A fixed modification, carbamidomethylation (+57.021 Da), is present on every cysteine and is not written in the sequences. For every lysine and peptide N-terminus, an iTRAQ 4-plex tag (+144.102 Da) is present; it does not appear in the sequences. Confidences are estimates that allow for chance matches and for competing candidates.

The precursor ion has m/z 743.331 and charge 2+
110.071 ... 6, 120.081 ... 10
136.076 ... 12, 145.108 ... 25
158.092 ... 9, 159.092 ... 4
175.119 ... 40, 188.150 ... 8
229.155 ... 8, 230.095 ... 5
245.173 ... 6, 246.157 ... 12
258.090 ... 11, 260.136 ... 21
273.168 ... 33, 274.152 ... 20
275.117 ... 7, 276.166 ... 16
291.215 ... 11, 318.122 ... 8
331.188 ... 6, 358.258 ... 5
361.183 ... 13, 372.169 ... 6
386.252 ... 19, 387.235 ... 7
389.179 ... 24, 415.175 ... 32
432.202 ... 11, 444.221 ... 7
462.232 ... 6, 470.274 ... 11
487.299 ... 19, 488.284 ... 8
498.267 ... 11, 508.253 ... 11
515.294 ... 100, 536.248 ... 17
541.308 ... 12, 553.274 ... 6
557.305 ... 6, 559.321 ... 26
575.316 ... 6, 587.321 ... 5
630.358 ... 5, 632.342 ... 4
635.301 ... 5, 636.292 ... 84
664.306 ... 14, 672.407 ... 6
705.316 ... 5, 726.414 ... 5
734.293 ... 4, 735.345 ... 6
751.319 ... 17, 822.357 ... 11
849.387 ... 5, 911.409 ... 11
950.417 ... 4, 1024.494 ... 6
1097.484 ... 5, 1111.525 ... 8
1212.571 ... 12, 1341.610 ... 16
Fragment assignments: 120.081 is immonium F, 145.108 is tag ion, 158.092 is y1-NH3, 175.119 is y1, 260.136 is b1, 318.122 is y2-NH3, 361.183 is a2, 389.179 is b2, 415.175 is y3-NH3, 432.202 is y3, 508.253 is a3, 536.248 is b3, 636.292 is y5, 664.306 is b4, 734.293 is y6-NH3, 735.345 is b5, 751.319 is y6, 822.357 is y7, 950.417 is y8, 1097.484 is y9
Proposed sequence: DEFQAN[Deamidated]GFPCR (95%)
Monoisotopic mass: 1484.6476 Da
Bonds covered: 8 of 10
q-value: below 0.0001
Protein's organism: Mus musculus
Measured neutral mass: 1484.647 Da

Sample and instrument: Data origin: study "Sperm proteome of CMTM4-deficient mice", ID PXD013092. Taxonomy: Mus musculus. Sample conditions: material: sperm; itraq mix: Cmtm4 knockout and wild type. The proteins underwent trypsin digestion. What were the spectra measured on? Q Exactive.